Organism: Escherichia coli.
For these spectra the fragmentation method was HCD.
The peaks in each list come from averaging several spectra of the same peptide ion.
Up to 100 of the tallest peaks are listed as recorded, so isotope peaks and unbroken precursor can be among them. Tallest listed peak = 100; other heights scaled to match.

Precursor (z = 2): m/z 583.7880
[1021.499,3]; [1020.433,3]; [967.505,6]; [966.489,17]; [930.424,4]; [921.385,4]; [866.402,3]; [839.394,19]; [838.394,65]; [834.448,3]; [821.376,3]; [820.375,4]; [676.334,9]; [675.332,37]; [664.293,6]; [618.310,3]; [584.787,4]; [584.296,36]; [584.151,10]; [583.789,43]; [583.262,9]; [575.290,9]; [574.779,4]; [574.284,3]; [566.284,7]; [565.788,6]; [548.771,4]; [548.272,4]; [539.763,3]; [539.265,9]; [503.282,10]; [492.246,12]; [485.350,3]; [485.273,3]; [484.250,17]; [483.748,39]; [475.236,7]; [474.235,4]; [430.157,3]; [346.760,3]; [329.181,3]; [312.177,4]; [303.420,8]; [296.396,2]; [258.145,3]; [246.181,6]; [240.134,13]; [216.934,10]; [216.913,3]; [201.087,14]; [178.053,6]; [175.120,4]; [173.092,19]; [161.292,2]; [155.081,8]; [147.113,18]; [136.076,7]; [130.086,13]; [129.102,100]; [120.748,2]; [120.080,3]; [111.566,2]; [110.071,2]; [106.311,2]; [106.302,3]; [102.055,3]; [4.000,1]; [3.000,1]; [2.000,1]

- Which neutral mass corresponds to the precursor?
  1165.561 Da. Working: subtract the proton mass 1.00728 from the m/z, then multiply by 2.

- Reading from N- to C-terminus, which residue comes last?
  K = lysine.

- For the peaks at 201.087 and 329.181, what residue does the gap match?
  Observed difference: 128.094. Matching residue: lysine (K). Residue mass: 128.095.

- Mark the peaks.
  129.10 [y1-18]; 838.39 [y7]; 583.79 [p^2]; 483.75 [y8^2]; 675.33 [y6]; 584.30 [p^2+i]; 839.39 [y7+i]; 173.09 [a2]; 147.11 [y1]; 484.25 [y8^2+i]; 966.49 [y8]; 201.09 [b2]; 130.09 [y1-17]; 240.13 [EK-18 internal]; 492.25 [b4]; 503.28 [y4]; 676.33 [y6+i]; 539.27 [y9-18^2]; 136.08 [immonium Y]; 246.18 [y2]; 967.51 [y8+i]; 664.29 [b6]; 474.24 [b4-18]; 548.77 [y9^2+i]; 574.78 [p-18^2]; 548.27 [y9^2]; 430.16 [GDEQ internal]; 102.06 [immonium E]; 329.18 [b3]; 539.76 [y9-18^2+i]; 258.15 [EK internal]; 618.31 [y5]; 485.27 [y4-18]

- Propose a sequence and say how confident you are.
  {"AEKYGDEQVK": "high"}

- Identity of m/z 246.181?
  Ion: y2. m/z: 246.181. Corresponds to the last 2 residues (VK), charge 1+.

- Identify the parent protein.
  2,3-bisphosphoglycerate-dependent phosphoglycerate mutase (gpmA, P62707), residues 104 to 113.

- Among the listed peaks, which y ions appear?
  y1, y2, y4, y5, y6, y7, y8 and y9.

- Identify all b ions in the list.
  b2, b3, b4 and b6.